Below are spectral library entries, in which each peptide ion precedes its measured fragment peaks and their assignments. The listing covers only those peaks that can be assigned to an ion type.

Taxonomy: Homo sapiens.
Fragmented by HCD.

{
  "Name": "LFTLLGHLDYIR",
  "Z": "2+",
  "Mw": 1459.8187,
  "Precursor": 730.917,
  "mz": [110.071, 120.081, 136.075, 175.119, 187.143, 215.139, 227.175, 231.113, 233.165, 249.124, 261.160, 288.204, 328.225, 344.197, 362.207, 408.721, 451.267, 457.282, 475.290, 493.773, 550.312, 566.293, 600.840, 674.373, 679.379, 782.458, 816.435, 873.457, 986.542, 1010.576, 1099.624, 1200.671],
  "RelativeIntensity": [19, 29, 17, 17, 14, 15, 4, 2, 28, 3, 30, 3, 4, 34, 38, 4, 22, 12, 4, 12, 12, 9, 23, 13, 20, 3, 21, 100, 58, 3, 17, 30],
  "ion": ["imm. H", "imm. F", "imm. Y", "y1", "internal-TL-CO", "internal-TL", "internal-LL", "internal-FT-H2O", "a2", "internal-FT", "b2", "y2", "internal-TLL", "b3-H2O", "b3", "y6++", "y3", "b4-H2O", "b4", "y8++", "y9++", "y4", "y10++", "y11++", "y5", "b7", "y6", "y7", "y8", "b9", "y9", "y10"]
}
Posterior probability: 99%

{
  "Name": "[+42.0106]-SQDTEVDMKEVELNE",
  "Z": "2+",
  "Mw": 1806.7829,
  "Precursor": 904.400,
  "mz": [130.050, 148.061, 199.072, 217.082, 228.135, 229.118, 240.098, 244.093, 245.076, 258.109, 262.104, 345.139, 355.125, 358.163, 373.136, 375.189, 445.193, 456.173, 474.183, 487.204, 585.214, 603.216, 684.284, 702.282, 799.315, 817.322, 831.364, 860.440, 948.371, 991.484, 1089.482, 1106.508, 1188.539, 1205.513, 1304.561, 1334.623, 1433.610, 1435.655],
  "RelativeIntensity": [13, 22, 9, 12, 38, 18, 73, 74, 74, 20, 92, 15, 11, 22, 49, 20, 9, 82, 46, 10, 100, 44, 12, 35, 10, 11, 24, 16, 12, 22, 15, 29, 22, 64, 35, 12, 36, 13],
  "ion": ["b1", "y1", "internal-DT-H2O", "internal-DT", "internal-LN", "internal-EV", "b2-H2O", "y2-H2O", "y2-NH3", "b2", "y2", "a3", "b3-H2O", "y3-NH3", "b3", "y3", "internal-DTEV", "b4-H2O", "b4", "y4-NH3", "b5-H2O", "b5", "b6-H2O", "b6", "b7-H2O", "b7", "y14-NH3++", "y7", "b8", "y8", "y9-NH3", "y9", "y10-NH3", "b10", "b11", "y11", "b12", "y12"]
}
Posterior probability: 99%

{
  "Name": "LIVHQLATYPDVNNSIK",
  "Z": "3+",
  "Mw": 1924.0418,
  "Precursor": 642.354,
  "mz": [110.072, 129.102, 130.086, 136.076, 147.113, 185.092, 199.180, 201.123, 213.087, 214.118, 227.175, 229.092, 237.124, 260.196, 265.119, 266.124, 298.114, 312.154, 316.126, 347.228, 352.725, 365.192, 415.190, 426.200, 443.735, 461.273, 463.301, 558.287, 575.313, 591.360, 674.383, 704.442, 775.483, 789.410, 858.517, 868.447, 869.433, 876.526, 886.461],
  "RelativeIntensity": [7, 4, 8, 100, 9, 10, 13, 6, 18, 6, 6, 2, 9, 2, 3, 7, 3, 6, 2, 2, 2, 9, 2, 3, 60, 4, 4, 3, 13, 17, 31, 12, 9, 44, 28, 3, 3, 12, 66],
  "ion": ["imm. H", "y1-H2O", "y1-NH3", "imm. Y", "y1", "internal-PD-CO", "a2", "internal-SI", "internal-PD", "internal-VN", "b2", "internal-NN", "internal-TY-CO", "y2", "internal-TY", "internal-HQ", "internal-NNS-H2O", "internal-PDV", "internal-NNS", "y3", "b6++", "internal-VHQ", "internal-VNNS", "internal-PDVN", "y8++", "y4", "b4", "y5-NH3", "y5", "b5", "y6", "b6", "b7", "y7", "b8-H2O", "y8-H2O", "y8-NH3", "b8", "y8"]
}
Posterior probability: 99%